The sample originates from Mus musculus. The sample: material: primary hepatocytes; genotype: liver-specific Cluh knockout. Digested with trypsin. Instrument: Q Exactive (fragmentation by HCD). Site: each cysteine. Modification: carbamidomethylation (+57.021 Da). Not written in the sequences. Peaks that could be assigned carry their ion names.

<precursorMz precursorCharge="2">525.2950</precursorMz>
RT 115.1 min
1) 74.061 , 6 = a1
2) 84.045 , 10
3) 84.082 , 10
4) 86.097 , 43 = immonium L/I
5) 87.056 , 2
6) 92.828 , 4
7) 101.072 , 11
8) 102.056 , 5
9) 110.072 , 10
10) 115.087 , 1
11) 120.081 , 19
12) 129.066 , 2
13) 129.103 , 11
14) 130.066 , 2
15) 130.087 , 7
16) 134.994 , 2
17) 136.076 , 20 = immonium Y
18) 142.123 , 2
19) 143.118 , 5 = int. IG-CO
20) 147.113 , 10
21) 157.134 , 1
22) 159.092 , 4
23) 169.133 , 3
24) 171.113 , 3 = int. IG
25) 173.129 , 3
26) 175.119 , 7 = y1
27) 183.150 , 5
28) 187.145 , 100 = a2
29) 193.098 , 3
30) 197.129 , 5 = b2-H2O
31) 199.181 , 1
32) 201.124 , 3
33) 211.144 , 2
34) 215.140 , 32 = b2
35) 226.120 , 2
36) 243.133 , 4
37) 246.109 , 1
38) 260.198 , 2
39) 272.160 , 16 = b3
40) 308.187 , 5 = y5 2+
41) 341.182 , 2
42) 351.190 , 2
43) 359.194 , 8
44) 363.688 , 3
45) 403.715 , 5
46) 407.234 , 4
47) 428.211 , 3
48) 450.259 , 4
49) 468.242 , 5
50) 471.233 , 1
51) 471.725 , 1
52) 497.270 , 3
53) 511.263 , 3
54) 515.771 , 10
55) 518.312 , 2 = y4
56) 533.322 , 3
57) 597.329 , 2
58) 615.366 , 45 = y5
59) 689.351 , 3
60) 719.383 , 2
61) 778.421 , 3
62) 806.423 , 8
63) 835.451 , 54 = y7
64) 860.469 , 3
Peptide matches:
- TIGYPVMIR, firm
PTMs: none | Chemical formula: C48H80N12O12S | Theoretical neutral mass: 1048.5739 Da | Precursor mass error: +1.4 ppm | Intensity explained: 61% | From protein: Carbamoyl-phosphate synthase [ammonia], mitochondrial (Cps1, Q8C196) | Protein positions: 579-587 | Species: Mus musculus | Cleavage: one end was not made by the enzyme | Order not fixed by the main ion series: T1-I2, V6-I8